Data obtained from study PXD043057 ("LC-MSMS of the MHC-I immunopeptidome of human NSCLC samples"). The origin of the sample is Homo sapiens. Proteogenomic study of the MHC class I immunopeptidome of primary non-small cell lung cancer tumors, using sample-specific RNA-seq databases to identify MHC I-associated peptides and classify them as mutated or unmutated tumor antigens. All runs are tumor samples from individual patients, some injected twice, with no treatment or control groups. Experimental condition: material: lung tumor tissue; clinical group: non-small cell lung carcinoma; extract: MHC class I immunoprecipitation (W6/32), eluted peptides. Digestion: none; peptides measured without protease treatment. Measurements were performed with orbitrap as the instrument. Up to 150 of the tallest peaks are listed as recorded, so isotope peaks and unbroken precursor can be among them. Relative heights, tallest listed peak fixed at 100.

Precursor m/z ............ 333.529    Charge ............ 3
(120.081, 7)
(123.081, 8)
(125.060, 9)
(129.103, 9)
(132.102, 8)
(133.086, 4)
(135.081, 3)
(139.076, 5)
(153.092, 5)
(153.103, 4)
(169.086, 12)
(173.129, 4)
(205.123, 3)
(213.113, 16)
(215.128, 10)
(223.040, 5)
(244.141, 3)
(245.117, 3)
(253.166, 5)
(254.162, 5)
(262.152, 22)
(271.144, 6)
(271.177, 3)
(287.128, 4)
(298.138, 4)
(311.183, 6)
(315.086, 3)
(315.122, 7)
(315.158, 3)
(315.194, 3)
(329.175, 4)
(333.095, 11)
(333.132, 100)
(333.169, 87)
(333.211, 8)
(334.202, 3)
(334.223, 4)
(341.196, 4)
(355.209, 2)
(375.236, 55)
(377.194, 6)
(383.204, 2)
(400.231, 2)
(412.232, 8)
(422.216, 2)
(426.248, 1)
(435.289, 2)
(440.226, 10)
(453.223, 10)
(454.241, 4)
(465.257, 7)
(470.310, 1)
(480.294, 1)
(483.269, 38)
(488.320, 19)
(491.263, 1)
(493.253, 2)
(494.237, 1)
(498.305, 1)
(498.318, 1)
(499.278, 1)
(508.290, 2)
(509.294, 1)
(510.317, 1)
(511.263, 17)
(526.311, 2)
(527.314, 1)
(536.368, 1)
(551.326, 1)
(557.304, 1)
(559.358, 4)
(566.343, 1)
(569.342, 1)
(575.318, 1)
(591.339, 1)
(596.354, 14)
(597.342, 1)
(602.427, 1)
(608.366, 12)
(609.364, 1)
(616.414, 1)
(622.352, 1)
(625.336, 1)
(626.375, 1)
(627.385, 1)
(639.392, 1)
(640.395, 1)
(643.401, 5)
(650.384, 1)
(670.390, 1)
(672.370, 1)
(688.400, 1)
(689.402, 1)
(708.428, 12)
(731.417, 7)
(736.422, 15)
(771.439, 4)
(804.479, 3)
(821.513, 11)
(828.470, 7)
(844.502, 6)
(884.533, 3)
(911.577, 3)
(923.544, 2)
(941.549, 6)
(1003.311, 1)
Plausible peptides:
  GPREALSRL: 0.99
Modifications: none | Matched intensity: 27% | Stretches of unproven order: S7-R8
Peak identities: 132.10 y1 +L; 375.24 y3 +SR; 488.32 y4 +L; 559.36 y5 +A; 688.40 y6 +E; 844.50 y7 +R; 941.55 y8 +P; 311.18 b3 +GPR; 440.23 b4 +E; 511.26 b5 +A; 271.18 y2-NH3; 470.31 y4-H2O; 670.39 y6-H2O; 923.54 y8-H2O; 422.22 b4-H2O; 493.25 b5-H2O; 494.24 b5-NH3; 412.23 a4; 483.27 a5; 383.20 int PRE; 454.24 int PREA; 689.40 y6 iso1